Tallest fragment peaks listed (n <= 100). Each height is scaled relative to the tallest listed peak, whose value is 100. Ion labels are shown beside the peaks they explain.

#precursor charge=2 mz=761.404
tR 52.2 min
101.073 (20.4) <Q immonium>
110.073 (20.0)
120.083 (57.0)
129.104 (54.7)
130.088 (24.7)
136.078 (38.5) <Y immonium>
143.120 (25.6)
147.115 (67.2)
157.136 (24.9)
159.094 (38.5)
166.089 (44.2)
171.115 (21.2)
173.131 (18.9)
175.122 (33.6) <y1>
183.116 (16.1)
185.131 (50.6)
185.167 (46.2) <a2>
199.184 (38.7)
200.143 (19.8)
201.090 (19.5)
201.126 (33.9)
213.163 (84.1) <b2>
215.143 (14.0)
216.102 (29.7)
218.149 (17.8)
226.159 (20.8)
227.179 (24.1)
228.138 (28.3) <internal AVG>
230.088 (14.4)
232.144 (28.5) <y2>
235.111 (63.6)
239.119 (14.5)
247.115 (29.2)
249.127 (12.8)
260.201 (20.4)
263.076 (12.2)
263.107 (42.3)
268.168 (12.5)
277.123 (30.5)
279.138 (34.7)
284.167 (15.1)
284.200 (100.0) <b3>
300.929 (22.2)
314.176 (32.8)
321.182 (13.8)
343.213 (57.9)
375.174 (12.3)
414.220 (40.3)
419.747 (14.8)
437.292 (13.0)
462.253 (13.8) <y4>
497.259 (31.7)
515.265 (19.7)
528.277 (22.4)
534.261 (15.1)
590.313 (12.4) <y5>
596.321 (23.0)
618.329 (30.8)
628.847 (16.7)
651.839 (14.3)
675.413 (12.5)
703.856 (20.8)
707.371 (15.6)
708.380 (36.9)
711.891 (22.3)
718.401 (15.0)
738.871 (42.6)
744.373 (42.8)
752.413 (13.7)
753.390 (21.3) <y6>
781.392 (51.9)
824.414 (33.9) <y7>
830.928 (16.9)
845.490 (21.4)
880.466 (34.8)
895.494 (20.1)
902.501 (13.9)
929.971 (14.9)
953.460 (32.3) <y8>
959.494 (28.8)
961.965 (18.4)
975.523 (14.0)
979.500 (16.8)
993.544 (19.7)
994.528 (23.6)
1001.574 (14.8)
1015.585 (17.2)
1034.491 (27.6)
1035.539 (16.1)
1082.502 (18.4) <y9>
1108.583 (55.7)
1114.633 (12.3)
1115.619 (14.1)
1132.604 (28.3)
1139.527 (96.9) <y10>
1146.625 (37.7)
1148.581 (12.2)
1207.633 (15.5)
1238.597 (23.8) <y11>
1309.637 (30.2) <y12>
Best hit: VLAVGEEAYQMVGR - confident, 99%
Calculated mass: 1520.7657 Da
Cleavages seen: 11 of 13
Protein match: Cell shape-determining protein MreB (mbl, A0A1D2JY36)
Organism: Brochothrix thermosphacta
Measured neutral mass: 1520.793 Da
Order taken from the database: V1-L2, M11-V12

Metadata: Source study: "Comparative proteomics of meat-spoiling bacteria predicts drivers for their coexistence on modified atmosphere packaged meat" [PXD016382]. Sample details: material: bacterial cells; medium: meat simulation medium; time: exponential growth phase. The enzyme used for digestion was trypsin. Tandem mass spectra were obtained on Q Exactive HF-X by means of HCD fragmentation.